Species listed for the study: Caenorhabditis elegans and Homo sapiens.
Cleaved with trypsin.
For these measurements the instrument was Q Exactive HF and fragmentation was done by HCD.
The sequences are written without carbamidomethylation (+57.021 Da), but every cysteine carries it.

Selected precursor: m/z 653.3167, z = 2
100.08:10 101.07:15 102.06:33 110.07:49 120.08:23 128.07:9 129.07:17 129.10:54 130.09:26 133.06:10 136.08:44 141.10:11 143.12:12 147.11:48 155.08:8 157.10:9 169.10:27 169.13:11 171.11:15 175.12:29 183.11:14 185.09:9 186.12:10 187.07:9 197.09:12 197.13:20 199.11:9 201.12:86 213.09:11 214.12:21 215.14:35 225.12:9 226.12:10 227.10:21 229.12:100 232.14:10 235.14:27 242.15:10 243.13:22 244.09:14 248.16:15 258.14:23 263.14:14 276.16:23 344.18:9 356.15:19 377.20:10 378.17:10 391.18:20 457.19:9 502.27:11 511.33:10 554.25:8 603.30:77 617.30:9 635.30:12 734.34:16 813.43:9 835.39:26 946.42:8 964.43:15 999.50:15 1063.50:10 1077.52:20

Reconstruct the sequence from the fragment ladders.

For the precursor at m/z 653.3167 in charge state 2+, the neutral mass is 1304.619 Da.

Starting from water plus a proton (19.018), the y series reads from the C-terminus:
y1 147.11: +128.09 = K
y2 248.16: +101.05 = T
y3 377.20: +129.04 = E
y5 603.30: +226.10 = perhaps E + P (order unknown)
y6 734.34: +131.04 = M
y7 835.39: +101.05 = T
y8 964.43: +129.04 = E
y9 1077.52: +113.09 = L/I
MH+ exceeds the last y ion by 228.11, corresponding to perhaps D + L/I, or E + V, or M + P (order unknown)

These singly charged ions give only part of the sequence: [gap 228.11]LETM[gap 226.10]ETK. L = Leu or Ile.

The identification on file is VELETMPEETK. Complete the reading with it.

228.11 Da is VE, whose residues add up to 228.111.
226.10 Da is PE, whose residues add up to 226.095.
Peptide mass: 1304.617 Da (calculated).

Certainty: 99%
Interpreted peaks: 102.06 [E immonium], 129.10 [y1-H2O], 130.09 [y1-NH3], 147.11 [y1], 201.12 [a2], 229.12 [b2], 248.16 [y2], 344.18 [int(LET)], 356.15 [int(PEE)], 377.20 [y3], 457.19 [int(PEET)], 603.30 [y5], 734.34 [y6], 835.39 [y7], 946.42 [y8-H2O], 964.43 [y8], 1077.52 [y9]